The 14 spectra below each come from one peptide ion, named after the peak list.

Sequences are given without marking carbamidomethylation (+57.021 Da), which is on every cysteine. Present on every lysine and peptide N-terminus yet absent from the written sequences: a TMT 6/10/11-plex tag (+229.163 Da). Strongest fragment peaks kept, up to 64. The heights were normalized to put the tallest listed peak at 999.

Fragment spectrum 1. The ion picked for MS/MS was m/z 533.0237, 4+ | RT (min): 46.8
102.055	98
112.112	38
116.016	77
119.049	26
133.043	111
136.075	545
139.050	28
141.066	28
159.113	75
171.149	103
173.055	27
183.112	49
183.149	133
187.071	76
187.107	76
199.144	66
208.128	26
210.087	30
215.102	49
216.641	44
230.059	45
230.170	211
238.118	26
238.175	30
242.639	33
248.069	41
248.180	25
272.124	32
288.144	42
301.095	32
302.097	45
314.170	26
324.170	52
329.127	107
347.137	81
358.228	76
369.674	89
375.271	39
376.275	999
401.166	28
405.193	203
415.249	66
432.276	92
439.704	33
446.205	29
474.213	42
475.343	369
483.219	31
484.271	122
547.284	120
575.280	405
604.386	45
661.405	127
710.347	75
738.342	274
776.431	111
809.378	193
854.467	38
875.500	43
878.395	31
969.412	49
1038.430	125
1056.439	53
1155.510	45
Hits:
1. QGCYACSVVVDGEVK	0.99
Elemental formula: C85[13C]8H151N21[15N]2O29S2 | Theoretical neutral mass: 2128.0699 Da | Bond coverage: 14 of 14 | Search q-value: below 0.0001
Interpreted peaks:
- immonium E, 102.055
- immonium C(cam), 133.043
- immonium Y, 136.075
- int SV-CO, 159.113
- int VV-CO, 171.149
- int DG, 173.055
- int GE, 187.071
- int SV, 187.107
- int VV, 199.144
- int VD, 215.102
- int CS-H2O, 230.059
- tag ion, 230.170
- y2^2, 238.175
- int CS, 248.069
- int VDG, 272.124
- int DGE, 302.097
- int VVD, 314.170
- int CSV-H2O, 329.127
- int CSV, 347.137
- b1, 358.228
- y1, 376.275
- int VDGE, 401.166
- b2, 415.249
- int CSVV, 446.205
- y2, 475.343
- a3, 547.284
- b3, 575.280
- y3, 604.386
- y4, 661.405
- a4, 710.347
- b4, 738.342
- y5, 776.431
- b5, 809.378
- y6, 875.500
- b6, 969.412
- b7-H2O, 1038.430
- b7, 1056.439
- b8, 1155.510

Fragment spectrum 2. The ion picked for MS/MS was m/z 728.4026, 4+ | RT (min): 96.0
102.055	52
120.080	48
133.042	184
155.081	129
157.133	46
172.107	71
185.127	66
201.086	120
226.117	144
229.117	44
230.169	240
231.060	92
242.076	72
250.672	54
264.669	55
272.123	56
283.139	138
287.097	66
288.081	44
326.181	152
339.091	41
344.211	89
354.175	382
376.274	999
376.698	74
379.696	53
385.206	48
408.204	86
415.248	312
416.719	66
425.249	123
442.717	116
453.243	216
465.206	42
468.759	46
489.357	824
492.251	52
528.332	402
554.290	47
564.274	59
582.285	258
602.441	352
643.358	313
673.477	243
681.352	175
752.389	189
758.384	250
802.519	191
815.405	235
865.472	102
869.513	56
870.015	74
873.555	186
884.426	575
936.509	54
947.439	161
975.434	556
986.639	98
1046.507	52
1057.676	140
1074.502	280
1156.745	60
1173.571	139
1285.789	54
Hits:
1. NAIDDGCVVPGAGAVEVALAEALIK	0.99
Elemental formula: C122[13C]8H218N30[15N]2O40S | Theoretical neutral mass: 2909.5938 Da | Bond coverage: 19 of 24 | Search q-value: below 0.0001
Interpreted peaks:
- immonium E, 102.055
- immonium C(cam), 133.042
- int PG, 155.081
- int AI-CO, 157.133
- int AI, 185.127
- int AE, 201.086
- int PGA, 226.117
- int ID, 229.117
- tag ion, 230.169
- int DD, 231.060
- int AEA, 272.123
- int PGAG, 283.139
- int DDG, 288.081
- b1, 344.211
- int PGAGA, 354.175
- y1, 376.274
- int ALAE, 385.206
- b2, 415.248
- int PGAGAV, 453.243
- y2, 489.357
- b3, 528.332
- y3, 602.441
- b4, 643.358
- y4, 673.477
- b5, 758.384
- y5, 802.519
- b6, 815.405
- y16^2, 869.513
- y16^2 M+1, 870.015
- y6, 873.555
- a7, 947.439
- b7, 975.434
- y7, 986.639
- a8, 1046.507
- y8, 1057.676
- b8, 1074.502
- y9, 1156.745
- b9, 1173.571
- y10, 1285.789

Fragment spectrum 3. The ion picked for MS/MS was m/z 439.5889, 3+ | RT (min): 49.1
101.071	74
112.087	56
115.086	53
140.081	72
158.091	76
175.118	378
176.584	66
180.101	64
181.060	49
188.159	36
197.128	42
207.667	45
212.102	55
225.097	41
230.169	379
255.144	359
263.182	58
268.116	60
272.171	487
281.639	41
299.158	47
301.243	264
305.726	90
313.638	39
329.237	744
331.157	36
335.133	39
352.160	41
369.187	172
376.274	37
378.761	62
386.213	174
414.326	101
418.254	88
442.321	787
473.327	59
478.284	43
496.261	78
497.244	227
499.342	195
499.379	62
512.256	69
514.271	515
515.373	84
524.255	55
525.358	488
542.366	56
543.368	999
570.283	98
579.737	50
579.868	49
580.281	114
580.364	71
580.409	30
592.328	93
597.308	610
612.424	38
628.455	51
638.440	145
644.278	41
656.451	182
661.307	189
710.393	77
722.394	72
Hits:
1. VITIM[Oxidation]QNPR	0.99
Elemental formula: C54[13C]4H102N15[15N]O16S | Theoretical neutral mass: 1315.7485 Da | Bond coverage: 8 of 8 | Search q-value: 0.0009
Interpreted peaks:
- immonium Q, 101.071
- immonium R-NH3, 112.087
- y1-NH3, 158.091
- y1, 175.118
- int NP, 212.102
- tag ion, 230.169
- y2-NH3, 255.144
- y2, 272.171
- y5-CH4SO^2, 299.158
- a1, 301.243
- b1, 329.237
- y5^2, 331.157
- y3-NH3, 369.187
- y3, 386.213
- a2, 414.326
- parent-CH4SO^3, 418.254
- b2, 442.321
- y4-H2O, 496.261
- y4-NH3, 497.244
- y4, 514.271
- a3, 515.373
- b3-H2O, 525.358
- b3, 543.368
- y5-CH4SO, 597.308
- a4, 628.455
- b4-H2O, 638.440
- y5-NH3, 644.278
- b4, 656.451
- y5, 661.307
- y6-CH4SO, 710.393

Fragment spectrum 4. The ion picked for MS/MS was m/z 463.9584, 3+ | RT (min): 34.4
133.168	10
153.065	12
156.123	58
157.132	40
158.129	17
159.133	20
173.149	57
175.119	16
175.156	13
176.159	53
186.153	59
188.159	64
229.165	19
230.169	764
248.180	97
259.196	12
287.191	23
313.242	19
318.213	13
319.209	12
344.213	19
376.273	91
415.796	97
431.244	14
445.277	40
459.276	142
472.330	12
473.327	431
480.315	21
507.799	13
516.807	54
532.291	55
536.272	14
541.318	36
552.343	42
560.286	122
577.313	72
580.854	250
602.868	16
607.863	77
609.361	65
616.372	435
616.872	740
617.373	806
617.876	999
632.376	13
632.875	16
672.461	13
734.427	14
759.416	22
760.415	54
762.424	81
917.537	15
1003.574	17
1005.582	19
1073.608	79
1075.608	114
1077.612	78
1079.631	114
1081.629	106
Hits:
1. GGSEKPK	0.99
Elemental formula: C53[13C]12H111N12[15N]3O17 | Theoretical neutral mass: 1388.8596 Da | Bond coverage: 6 of 6 | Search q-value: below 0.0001
Interpreted peaks:
- tag ion, 230.169
- a1, 259.196
- b1, 287.191
- b2, 344.213
- y1, 376.273
- y3^2, 415.796
- b3, 431.244
- b5^2, 459.276
- y2, 473.327
- y4^2, 480.315
- b6^2, 507.799
- a4, 532.291
- y6^2, 552.343
- b4, 560.286
- b5, 917.537

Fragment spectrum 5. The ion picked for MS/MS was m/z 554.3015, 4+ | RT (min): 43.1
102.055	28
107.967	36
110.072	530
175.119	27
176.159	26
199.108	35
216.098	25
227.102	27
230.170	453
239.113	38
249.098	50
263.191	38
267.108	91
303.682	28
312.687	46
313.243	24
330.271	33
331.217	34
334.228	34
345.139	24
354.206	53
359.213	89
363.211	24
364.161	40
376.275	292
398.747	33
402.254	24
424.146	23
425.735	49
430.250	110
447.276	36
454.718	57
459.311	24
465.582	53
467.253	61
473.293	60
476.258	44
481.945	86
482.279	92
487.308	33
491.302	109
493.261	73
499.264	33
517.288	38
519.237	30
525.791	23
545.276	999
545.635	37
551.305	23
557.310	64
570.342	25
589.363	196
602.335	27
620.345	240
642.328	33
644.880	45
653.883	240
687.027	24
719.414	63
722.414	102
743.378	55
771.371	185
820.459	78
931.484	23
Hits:
1. EADPEHEKTVEDK	0.99
Elemental formula: C87[13C]12H159N20[15N]3O33 | Theoretical neutral mass: 2213.1784 Da | Bond coverage: 12 of 12 | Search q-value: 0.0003
Interpreted peaks:
- immonium E, 102.055
- immonium H, 110.072
- int PE-CO, 199.108
- int PE, 227.102
- tag ion, 230.170
- int EH-CO, 239.113
- int EH-H2O, 249.098
- int EH, 267.108
- a1, 331.217
- b1, 359.213
- int PEH, 364.161
- y1, 376.275
- a2, 402.254
- b2, 430.250
- b6^2, 454.718
- int KT, 459.311
- b8^3, 465.582
- y2-H2O, 473.293
- y8^3, 481.945
- y8^3 M+1, 482.279
- int EK, 487.308
- y2, 491.302
- b9^3, 499.264
- b7^2, 519.237
- b3, 545.276
- y10^3, 557.310
- y6^2, 589.363
- y3-H2O, 602.335
- y3, 620.345
- b4, 642.328
- y7-H2O^2, 644.880
- y7^2, 653.883
- y4, 719.414
- y8^2, 722.414
- a5, 743.378
- b5, 771.371
- y5, 820.459

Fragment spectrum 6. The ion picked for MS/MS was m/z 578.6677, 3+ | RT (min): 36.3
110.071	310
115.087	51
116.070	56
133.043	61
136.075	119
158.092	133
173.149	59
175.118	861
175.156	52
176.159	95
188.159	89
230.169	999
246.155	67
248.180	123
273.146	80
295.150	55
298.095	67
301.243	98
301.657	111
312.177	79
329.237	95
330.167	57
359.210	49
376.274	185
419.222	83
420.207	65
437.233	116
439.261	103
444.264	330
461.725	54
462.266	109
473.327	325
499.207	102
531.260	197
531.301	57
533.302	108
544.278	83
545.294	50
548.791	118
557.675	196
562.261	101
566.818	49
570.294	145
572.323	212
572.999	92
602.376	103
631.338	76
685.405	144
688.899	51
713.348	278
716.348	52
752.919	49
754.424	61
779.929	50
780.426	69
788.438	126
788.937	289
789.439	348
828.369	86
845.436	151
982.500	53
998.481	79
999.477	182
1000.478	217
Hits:
1. EGDKNSATPK	0.90
Elemental formula: C66[13C]12H131N16[15N]3O24 | Theoretical neutral mass: 1732.9928 Da | Bond coverage: 5 of 9 | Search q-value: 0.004
Interpreted peaks:
- tag ion, 230.169
- b1, 359.210
- y1, 376.274
- y2, 473.327
- b3, 531.260
- b6^2, 545.294
- parent-NH3^3, 572.999
- y7^2, 602.376
- b8^2, 631.338

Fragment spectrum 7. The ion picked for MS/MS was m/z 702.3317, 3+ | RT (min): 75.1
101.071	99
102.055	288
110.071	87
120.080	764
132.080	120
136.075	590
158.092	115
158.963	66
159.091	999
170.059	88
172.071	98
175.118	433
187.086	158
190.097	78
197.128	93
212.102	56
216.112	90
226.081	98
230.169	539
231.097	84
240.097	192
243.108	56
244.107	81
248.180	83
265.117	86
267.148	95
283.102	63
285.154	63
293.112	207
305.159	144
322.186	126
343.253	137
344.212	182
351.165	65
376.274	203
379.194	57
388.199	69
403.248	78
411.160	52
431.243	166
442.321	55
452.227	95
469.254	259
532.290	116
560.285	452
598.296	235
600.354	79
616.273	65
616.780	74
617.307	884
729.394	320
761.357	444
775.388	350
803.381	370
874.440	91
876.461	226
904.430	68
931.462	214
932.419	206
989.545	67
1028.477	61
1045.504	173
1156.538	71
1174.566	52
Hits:
1. NSEGWEQNGLYEFFR	0.99
Elemental formula: C93[13C]4H134N23[15N]O29 | Theoretical neutral mass: 2103.9853 Da | Bond coverage: 14 of 14 | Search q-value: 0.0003
Interpreted peaks:
- immonium Q, 101.071
- immonium E, 102.055
- immonium F, 120.080
- immonium Y, 136.075
- y1-NH3, 158.092
- immonium W, 159.091
- int NG, 172.071
- y1, 175.118
- int GW-CO, 216.112
- tag ion, 230.169
- int QN, 243.108
- int GW, 244.107
- int YE-CO, 265.117
- int NGL, 285.154
- int YE, 293.112
- y2-NH3, 305.159
- y2, 322.186
- b1, 344.212
- a2, 403.248
- b2, 431.243
- y3-NH3, 452.227
- y3, 469.254
- a3, 532.290
- b3, 560.285
- y4, 598.296
- b4, 617.307
- y5, 761.357
- a5, 775.388
- b5, 803.381
- y6, 874.440
- a6, 904.430
- y7, 931.462
- b6, 932.419
- y8-NH3, 1028.477
- y8, 1045.504

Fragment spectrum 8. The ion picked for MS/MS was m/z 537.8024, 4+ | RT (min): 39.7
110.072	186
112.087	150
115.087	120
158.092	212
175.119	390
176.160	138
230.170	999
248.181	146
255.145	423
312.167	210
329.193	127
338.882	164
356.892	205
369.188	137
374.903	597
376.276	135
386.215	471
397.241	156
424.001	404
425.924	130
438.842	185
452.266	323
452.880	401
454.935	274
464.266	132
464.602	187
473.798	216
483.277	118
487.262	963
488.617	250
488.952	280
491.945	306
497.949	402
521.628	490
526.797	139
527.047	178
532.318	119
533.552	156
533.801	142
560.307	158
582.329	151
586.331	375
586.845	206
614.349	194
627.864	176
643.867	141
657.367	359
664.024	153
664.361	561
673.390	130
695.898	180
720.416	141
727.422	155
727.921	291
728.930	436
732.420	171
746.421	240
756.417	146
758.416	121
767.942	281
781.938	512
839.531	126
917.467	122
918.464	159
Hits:
1. KGYRPENSTAVTGGPR	0.99
Elemental formula: C87[13C]8H156N26[15N]2O28 | Theoretical neutral mass: 2147.1853 Da | Bond coverage: 8 of 15 | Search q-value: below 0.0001
Interpreted peaks:
- immonium R-NH3, 112.087
- y1-NH3, 158.092
- y1, 175.119
- tag ion, 230.170
- y2-NH3, 255.145
- y3-NH3, 312.167
- y3, 329.193
- y4-NH3, 369.188
- y4, 386.215
- b6^3, 397.241
- b8^3, 464.266
- b8^3 M+1, 464.602
- b4-NH3^2, 473.798
- y5, 487.262
- b9^3, 497.949
- b10^3, 521.628
- parent-NH3^4, 533.552
- parent-NH3^4 M+1, 533.801
- y6, 586.331
- b6-NH3^2, 586.845
- b7-NH3^2, 643.867
- y7, 657.367
- b8^2, 695.898
- b9^2, 746.421
- y8, 758.416
- b10^2, 781.938

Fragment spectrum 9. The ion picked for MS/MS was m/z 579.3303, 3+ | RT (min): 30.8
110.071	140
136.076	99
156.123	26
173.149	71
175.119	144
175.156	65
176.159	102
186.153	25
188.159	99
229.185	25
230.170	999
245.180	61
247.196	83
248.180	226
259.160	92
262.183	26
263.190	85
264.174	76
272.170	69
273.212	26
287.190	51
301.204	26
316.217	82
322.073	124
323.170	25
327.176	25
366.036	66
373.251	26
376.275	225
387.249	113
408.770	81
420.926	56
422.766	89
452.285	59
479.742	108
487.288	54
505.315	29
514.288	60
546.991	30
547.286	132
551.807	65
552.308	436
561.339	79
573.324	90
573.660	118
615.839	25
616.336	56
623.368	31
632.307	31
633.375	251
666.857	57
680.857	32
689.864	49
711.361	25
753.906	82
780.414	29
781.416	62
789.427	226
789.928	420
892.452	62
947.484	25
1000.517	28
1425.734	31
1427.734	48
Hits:
1. GKEASGDAGEK	0.99
Elemental formula: C65[13C]12H129N16[15N]3O25 | Theoretical neutral mass: 1734.9721 Da | Bond coverage: 6 of 10 | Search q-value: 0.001
Interpreted peaks:
- tag ion, 230.170
- b1, 287.190
- y1, 376.275
- b3^2, 387.249
- b4^2, 422.766
- y2, 505.315
- b7^2, 552.308
- parent-H2O^3, 573.324
- parent-NH3^3, 573.660
- b9^2, 616.336
- y4, 633.375
- b10^2, 680.857
- y7, 892.452

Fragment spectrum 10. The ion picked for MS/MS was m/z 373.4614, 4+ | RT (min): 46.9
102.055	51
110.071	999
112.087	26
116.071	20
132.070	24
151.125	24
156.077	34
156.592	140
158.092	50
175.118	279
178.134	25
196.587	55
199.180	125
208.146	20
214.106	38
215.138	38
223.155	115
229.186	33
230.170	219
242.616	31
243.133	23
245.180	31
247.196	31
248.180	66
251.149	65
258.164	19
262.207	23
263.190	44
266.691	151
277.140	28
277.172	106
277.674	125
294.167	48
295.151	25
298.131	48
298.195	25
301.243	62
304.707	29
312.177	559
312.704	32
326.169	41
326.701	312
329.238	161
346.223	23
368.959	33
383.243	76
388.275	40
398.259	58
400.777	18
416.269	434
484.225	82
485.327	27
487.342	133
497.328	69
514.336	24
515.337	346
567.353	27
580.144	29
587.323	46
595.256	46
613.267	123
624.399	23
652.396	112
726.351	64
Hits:
1. VSVHIIEGDHR	0.99
Elemental formula: C62[13C]4H108N19[15N]O19 | Theoretical neutral mass: 1489.8204 Da | Bond coverage: 10 of 10 | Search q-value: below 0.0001
Interpreted peaks:
- immonium E, 102.055
- immonium H, 110.071
- immonium R-NH3, 112.087
- y2^2, 156.592
- y1-NH3, 158.092
- y1, 175.118
- y3^2, 214.106
- int IE-CO, 215.138
- int HI-CO, 223.155
- tag ion, 230.170
- y4^2, 242.616
- int IE, 243.133
- int HI, 251.149
- y2-H2O, 294.167
- y2-NH3, 295.151
- y5-H2O^2, 298.131
- a1, 301.243
- y2, 312.177
- y8^3, 326.169
- b4^2, 326.701
- b1, 329.238
- parent-H2O^4, 368.959
- b5^2, 383.243
- a2, 388.275
- b2-H2O, 398.259
- b2, 416.269
- y4, 484.225
- a3, 487.342
- b3-H2O, 497.328
- b3, 515.337
- y5-H2O, 595.256
- y5, 613.267
- a4, 624.399
- b4, 652.396
- y6, 726.351

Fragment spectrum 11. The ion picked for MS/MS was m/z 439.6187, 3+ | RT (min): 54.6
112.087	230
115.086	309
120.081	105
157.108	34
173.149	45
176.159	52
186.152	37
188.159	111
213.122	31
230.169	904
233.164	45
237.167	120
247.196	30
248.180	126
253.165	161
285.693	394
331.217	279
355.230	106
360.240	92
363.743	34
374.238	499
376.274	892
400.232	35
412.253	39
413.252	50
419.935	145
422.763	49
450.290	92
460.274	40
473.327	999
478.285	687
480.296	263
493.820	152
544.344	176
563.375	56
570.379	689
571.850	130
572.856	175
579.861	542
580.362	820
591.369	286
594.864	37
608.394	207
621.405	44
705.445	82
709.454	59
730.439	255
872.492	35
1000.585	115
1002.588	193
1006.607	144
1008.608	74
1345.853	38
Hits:
1. TFLRPPK	0.99
Elemental formula: C57[13C]8H107N13[15N]2O13 | Theoretical neutral mass: 1315.8382 Da | Bond coverage: 6 of 6 | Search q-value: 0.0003
Interpreted peaks:
- immonium R-NH3, 112.087
- immonium F, 120.081
- tag ion, 230.169
- y2^2, 237.167
- y3^2, 285.693
- b1, 331.217
- y4-NH3^2, 355.230
- y4^2, 363.743
- b4^2, 374.238
- y1, 376.274
- b5^2, 422.763
- a2, 450.290
- b2-H2O, 460.274
- y2, 473.327
- b2, 478.285
- y6^2, 493.820
- a3, 563.375
- y3, 570.379
- b3, 591.369
- y4-NH3, 709.454
- b4-NH3, 730.439

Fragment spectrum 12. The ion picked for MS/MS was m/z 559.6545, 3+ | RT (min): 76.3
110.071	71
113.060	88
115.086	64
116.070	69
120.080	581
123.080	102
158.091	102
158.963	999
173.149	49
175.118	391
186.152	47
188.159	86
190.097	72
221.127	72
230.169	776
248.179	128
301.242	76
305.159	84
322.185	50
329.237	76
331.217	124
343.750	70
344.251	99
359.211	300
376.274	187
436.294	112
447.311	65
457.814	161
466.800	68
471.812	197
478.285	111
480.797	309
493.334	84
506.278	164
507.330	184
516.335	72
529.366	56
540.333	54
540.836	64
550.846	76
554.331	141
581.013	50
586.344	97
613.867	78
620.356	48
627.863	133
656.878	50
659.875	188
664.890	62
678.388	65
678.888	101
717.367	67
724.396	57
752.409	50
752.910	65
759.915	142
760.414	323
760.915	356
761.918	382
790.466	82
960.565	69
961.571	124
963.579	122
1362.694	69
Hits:
1. EFPKFFTFR	0.99
Elemental formula: C78[13C]8H123N15[15N]2O17 | Theoretical neutral mass: 1675.9492 Da | Bond coverage: 7 of 8 | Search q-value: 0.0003
Interpreted peaks:
- immonium F, 120.080
- y1-NH3, 158.091
- y1, 175.118
- tag ion, 230.169
- y2-NH3, 305.159
- y2, 322.185
- a1, 331.217
- b1, 359.211
- a2, 478.285
- b4^2, 480.797
- b2, 506.278
- b5^2, 554.331
- y7^2, 586.344
- b6^2, 627.863
- y8^2, 659.875
- b7^2, 678.388
- b7^2 M+1, 678.888
- y5, 717.367

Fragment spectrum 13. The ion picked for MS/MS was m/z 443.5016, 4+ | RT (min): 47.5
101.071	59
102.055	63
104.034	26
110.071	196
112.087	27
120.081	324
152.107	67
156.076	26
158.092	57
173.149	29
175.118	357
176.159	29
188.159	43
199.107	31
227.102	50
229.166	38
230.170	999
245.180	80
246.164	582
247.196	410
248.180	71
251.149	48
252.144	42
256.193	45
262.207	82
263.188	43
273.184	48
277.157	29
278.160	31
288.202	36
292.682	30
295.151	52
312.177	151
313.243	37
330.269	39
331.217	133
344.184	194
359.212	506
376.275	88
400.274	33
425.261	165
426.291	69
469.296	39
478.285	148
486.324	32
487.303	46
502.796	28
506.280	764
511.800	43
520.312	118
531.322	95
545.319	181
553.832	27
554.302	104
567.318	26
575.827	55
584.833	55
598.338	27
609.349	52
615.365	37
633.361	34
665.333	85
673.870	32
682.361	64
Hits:
1. EFPEKQELHR	0.99
Elemental formula: C74[13C]8H129N19[15N]2O22 | Theoretical neutral mass: 1769.9830 Da | Bond coverage: 9 of 9 | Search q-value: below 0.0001
Interpreted peaks:
- immonium Q, 101.071
- immonium E, 102.055
- immonium H, 110.071
- immonium R-NH3, 112.087
- immonium F, 120.081
- y1-NH3, 158.092
- y1, 175.118
- int PE-CO, 199.107
- int PE, 227.102
- tag ion, 230.170
- int LH, 251.149
- y2-NH3, 295.151
- y2, 312.177
- a1, 331.217
- b1, 359.212
- y3, 425.261
- int EK-H2O, 469.296
- a2, 478.285
- int KQ, 486.324
- int EK, 487.303
- b2, 506.280
- y6-NH3^2, 511.800
- y6^2, 520.312
- b5^2, 545.319
- y4, 554.302
- y7-H2O^2, 575.827
- y7^2, 584.833
- b6^2, 609.349
- int EKQ, 615.365
- y8^2, 633.361
- y5-NH3, 665.333
- b7^2, 673.870
- y5, 682.361

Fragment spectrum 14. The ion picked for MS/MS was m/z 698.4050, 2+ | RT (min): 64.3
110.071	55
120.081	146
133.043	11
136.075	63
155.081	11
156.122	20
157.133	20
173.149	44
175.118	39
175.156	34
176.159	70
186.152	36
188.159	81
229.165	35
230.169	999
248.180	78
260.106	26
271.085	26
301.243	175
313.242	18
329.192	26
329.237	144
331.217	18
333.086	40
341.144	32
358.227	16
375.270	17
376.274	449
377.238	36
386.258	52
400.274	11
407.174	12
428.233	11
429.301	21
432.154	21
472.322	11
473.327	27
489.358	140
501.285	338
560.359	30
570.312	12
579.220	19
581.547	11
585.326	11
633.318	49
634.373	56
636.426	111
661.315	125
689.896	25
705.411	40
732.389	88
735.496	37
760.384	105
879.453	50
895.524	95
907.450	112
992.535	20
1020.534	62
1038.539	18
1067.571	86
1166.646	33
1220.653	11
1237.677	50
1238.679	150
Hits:
1. VGDCVFIK	0.99
Elemental formula: C58[13C]8H108N12[15N]2O16S | Theoretical neutral mass: 1394.7998 Da | Bond coverage: 7 of 7 | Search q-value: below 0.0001
Interpreted peaks:
- immonium F, 120.081
- immonium C(cam), 133.043
- tag ion, 230.169
- int CV, 260.106
- a1, 301.243
- b1, 329.237
- int GDC, 333.086
- y1, 376.274
- b2, 386.258
- int CVF, 407.174
- int GDCV, 432.154
- y2, 489.358
- b3, 501.285
- a4, 633.318
- y3, 636.426
- b4, 661.315
- parent-NH3^2, 689.896
- a5, 732.389
- y4, 735.496
- b5, 760.384
- a6, 879.453
- y5, 895.524
- b6, 907.450
- y6-H2O, 992.535
- b7, 1020.534
- y7, 1067.571

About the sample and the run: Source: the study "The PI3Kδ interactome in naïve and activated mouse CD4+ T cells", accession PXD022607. This one is from Mus musculus. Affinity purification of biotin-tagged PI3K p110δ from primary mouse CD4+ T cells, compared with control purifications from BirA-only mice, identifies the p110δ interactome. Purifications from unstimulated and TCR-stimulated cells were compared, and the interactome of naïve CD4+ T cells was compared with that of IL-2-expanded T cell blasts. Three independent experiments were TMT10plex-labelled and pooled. Streptavidin pull-down of p110δ-AviTag or control from lysates; in-gel trypsin digestion; TMT10plex labelling; high-pH reversed-phase fractionation; nLC-MS/MS on Q Exactive Plus with HCD. Conditions of this sample: material: CD4+ T cell blasts; extract: streptavidin affinity purification; mixed: p110δ-AviTag vs control pull-down, unstimulated vs TCR-stimulated. Enzyme used for proteolysis: trypsin. Fragmentation by HCD; spectra measured on Q Exactive Plus.